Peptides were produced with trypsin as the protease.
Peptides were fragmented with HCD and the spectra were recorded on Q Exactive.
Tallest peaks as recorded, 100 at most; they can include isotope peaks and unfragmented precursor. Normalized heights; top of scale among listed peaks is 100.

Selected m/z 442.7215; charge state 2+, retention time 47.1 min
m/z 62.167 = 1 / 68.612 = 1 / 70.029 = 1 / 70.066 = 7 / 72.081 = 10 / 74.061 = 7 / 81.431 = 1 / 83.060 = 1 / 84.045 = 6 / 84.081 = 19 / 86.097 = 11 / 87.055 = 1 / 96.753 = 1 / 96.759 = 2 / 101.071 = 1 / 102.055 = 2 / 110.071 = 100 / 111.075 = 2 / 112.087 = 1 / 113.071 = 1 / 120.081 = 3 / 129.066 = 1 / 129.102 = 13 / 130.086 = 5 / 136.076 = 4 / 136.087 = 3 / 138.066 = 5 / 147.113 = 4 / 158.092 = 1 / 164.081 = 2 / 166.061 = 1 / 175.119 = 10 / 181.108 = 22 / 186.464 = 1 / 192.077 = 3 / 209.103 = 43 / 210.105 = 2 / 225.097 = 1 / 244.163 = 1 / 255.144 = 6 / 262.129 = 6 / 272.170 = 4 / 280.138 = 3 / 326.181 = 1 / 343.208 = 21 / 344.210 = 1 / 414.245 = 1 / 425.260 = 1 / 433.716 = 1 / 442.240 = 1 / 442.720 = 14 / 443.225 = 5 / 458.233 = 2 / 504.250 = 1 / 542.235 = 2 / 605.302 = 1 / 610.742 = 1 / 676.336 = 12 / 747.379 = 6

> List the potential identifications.
HAAFDAPR
Assignment confidence: high

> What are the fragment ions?
y(1) 175.12 | y(2) 272.17 | y(3) 343.21 | y(4) 458.23 | y(5) 605.30 | y(6) 676.34 | y(7) 747.38 | b(2) 209.10 | b(3) 280.14 | b(5) 542.24 | y(1)-NH3 158.09 | y(2)-NH3 255.14 | y(3)-NH3 326.18 | b(3)-H2O 262.13 | a(2) 181.11 | prec-H2O++ 433.72 | prec++ 442.72 | P immonium 70.07 | H immonium 110.07 | R-NH3 immonium 112.09 | F immonium 120.08 | H immonium iso1 111.08 | b(2) iso1 210.11 | y(3) iso1 344.21 | prec++ iso1 443.23

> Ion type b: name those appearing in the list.
b2, b3 and b5.